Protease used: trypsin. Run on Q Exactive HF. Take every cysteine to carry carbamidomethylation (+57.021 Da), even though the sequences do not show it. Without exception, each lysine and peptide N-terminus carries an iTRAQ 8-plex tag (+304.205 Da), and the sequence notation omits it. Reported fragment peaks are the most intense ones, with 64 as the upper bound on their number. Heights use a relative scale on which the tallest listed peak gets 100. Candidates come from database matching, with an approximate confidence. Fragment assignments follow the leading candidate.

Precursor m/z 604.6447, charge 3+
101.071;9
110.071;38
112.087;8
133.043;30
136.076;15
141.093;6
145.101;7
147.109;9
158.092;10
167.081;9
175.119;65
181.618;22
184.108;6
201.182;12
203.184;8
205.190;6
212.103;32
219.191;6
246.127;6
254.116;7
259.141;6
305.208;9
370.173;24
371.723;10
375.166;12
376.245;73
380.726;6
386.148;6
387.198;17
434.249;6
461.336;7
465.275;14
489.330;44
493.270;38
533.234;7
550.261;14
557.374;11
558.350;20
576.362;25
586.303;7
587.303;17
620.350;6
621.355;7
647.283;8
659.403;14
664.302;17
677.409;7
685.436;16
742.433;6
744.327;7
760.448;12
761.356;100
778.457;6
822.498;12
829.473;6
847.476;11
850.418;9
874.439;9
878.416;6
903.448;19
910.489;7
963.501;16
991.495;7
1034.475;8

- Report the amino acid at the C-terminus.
  R, that is, arginine.

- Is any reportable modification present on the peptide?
  No reportable modification.

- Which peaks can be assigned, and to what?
  y1+ +R (175.119); y3+ +PD (387.198); y4+ +Y (550.261); y5+ +N (664.302); y6+ +P (761.356); y7+ +I (874.439); y8+ +C (1034.475); b1+ +A (376.245); b2+ +I (489.330); b3+ +S (576.362); b4+ +T (677.409); b5+ +T (778.457); y1-NH3+ (158.092); y3-NH3+ (370.173); y4-NH3+ (533.234); y5-NH3+ (647.283); y6-NH3+ (744.327); b3-H2O+ (558.350); b4-H2O+ (659.403); b5-H2O+ (760.448); a2+ (461.336); int. PN-CO (184.108); int. PN (212.103); int. TCI (375.166); R-NH3 immonium (112.087); C(cam) immonium (133.043); Y immonium (136.076)

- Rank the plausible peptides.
  AISTTCIPNYPDR
Confidence in the match: 0.99

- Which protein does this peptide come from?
  Phosducin-like protein 3 (PDCL3, A0A452EH81), residues 151 to 163 (other genes whose proteins hold it: 1).

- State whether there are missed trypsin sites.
  It has none.

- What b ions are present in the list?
  b1, b2, b3, b4 and b5.